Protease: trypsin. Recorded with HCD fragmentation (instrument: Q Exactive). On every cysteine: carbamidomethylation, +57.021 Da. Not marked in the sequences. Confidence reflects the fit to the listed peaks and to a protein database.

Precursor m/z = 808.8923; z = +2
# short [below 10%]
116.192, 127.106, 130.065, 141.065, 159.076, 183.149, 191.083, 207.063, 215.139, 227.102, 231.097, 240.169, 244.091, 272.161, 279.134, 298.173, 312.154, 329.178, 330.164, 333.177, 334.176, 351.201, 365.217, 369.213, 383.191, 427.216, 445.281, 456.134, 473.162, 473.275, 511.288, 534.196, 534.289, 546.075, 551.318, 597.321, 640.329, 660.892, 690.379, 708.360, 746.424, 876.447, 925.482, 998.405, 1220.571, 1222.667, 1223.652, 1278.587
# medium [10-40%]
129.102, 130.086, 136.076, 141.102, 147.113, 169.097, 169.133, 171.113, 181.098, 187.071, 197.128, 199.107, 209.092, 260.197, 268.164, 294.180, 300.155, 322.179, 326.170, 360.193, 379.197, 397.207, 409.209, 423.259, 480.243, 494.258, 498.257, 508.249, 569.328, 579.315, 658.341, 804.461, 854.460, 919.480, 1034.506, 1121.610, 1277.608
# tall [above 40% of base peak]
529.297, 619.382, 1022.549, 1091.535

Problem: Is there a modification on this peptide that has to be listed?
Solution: Yes: deamidation on N7.

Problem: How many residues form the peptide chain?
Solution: 15 residues long.

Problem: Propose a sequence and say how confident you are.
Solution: {"EPLGEGN[+0.9840]DGQPVYLK": "99%"}

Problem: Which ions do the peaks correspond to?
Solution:
y5	619.382
y10	1091.535
y3	423.259
y1	147.113
b4-H2O	379.197
internal LGE	300.155
b4	397.207
y2	260.197
y7	804.461
internal PVY	360.193
y12	1277.608
y1-H2O	129.102
b2-H2O	209.092
b3-H2O	322.179
imm. Y	136.076
a2	199.107
internal PLG	268.164
y9	1034.506
y8	919.480
y1-NH3	130.086
b2	227.102
b10	998.405
internal GEG	244.091
internal PVYL	473.275
a4	369.213
y11	1220.571

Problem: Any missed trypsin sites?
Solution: None were missed.

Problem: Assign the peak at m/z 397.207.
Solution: For m/z 397.207, the assignment is b4: the first 4 residues (EPLG), charge 1+.

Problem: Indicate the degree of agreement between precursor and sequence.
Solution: Calculated m/z 808.8938 implies an error of -1.8 ppm.